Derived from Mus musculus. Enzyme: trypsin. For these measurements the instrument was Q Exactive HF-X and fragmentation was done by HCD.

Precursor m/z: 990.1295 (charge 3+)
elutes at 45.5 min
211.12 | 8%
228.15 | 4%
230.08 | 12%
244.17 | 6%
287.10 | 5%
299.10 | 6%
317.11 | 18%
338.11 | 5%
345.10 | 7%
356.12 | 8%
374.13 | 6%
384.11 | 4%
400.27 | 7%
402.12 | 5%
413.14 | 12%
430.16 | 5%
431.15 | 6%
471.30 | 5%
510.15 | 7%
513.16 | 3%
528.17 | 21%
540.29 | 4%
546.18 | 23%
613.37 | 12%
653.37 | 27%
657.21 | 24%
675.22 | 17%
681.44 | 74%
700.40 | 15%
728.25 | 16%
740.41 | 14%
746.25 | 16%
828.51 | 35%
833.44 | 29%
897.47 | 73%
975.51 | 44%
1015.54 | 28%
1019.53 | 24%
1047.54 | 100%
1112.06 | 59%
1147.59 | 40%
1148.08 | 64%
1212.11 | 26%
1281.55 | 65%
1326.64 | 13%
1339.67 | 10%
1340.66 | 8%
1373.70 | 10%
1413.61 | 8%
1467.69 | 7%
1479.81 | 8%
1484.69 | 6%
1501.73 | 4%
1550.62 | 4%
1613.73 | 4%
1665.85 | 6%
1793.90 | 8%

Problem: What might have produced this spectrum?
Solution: SGGDGGDEAEGSGVGAGEGETVQHFPLARPK
Match probability: 99%

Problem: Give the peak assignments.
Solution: y2+ +PK at 244.17, y3+ +R at 400.27, y4+ +A at 471.30, y6+ +PL at 681.44, y7+ +F at 828.51, y13+ at 1479.81, y13++ at 740.41, y15+ +GE at 1665.85, y15++ at 833.44, y17++ +GA at 897.47, y19++ +GV at 975.51, y21++ +GS at 1047.54, y22++ +E at 1112.06, y23++ +A at 1147.59, y24++ +E at 1212.11, y27++ +GGD at 1326.64, b4+ at 317.11, b5+ +G at 374.13, b6+ +G at 431.15, b7+ +D at 546.18, b8+ +E at 675.22, b9+ +A at 746.25, b4-H2O+ at 299.10, b5-H2O+ at 356.12, b6-H2O+ at 413.14, b7-H2O+ at 528.17, b8-H2O+ at 657.21, b9-H2O+ at 728.25, parent++ at 1484.69, internal AR at 228.15, internal GGD at 230.08, internal GGDG at 287.10, internal DGGD at 345.10

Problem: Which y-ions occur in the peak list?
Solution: y2, y3, y4, y6, y7, y13, y15, y17, y19, y21, y22, y23, y24 and y27.

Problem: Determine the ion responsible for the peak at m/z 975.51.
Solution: m/z 975.51 represents y19++, namely the last 19 residues (GVGAGEGETVQHFPLARPK), charge 2+.

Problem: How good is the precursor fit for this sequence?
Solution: The calculated value is m/z 990.1271, and the resulting error is +2.4 ppm.